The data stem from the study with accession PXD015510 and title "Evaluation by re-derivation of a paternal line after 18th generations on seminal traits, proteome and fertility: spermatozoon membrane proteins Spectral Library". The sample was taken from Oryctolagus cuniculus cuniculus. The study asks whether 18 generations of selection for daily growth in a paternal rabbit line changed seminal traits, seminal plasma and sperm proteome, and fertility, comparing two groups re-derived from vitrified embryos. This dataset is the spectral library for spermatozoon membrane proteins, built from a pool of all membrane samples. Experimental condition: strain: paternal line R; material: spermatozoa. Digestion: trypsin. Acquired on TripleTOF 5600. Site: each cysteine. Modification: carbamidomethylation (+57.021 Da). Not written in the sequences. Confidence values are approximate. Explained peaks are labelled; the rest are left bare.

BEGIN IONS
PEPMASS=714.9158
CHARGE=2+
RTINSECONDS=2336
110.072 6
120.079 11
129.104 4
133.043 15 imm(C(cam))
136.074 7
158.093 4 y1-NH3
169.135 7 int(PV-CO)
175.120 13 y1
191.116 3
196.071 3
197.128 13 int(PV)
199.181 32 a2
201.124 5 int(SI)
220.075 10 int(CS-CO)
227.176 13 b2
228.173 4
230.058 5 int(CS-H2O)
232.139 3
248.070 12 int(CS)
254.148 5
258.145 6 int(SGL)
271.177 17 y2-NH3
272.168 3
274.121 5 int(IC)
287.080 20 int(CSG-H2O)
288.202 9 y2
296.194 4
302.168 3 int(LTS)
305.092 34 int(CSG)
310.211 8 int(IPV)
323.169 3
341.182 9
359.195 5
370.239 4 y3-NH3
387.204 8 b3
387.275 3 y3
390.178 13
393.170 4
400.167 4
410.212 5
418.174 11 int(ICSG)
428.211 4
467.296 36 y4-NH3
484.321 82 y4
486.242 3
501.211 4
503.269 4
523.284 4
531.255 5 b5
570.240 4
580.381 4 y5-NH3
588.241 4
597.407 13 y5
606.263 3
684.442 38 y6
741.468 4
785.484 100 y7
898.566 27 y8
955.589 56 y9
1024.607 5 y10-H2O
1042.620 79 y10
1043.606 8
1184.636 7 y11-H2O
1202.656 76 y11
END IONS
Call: LICSGLTSIPVIR, almost certain, 99%
Modified residues: only the fixed ones; Monoisotopic mass: 1427.8170 Da; Share of listed intensity explained: 85%; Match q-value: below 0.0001; Protein match: Uncharacterized protein (A0A5F9DJ92); Protein positions: 600-612; Taxon: Oryctolagus cuniculus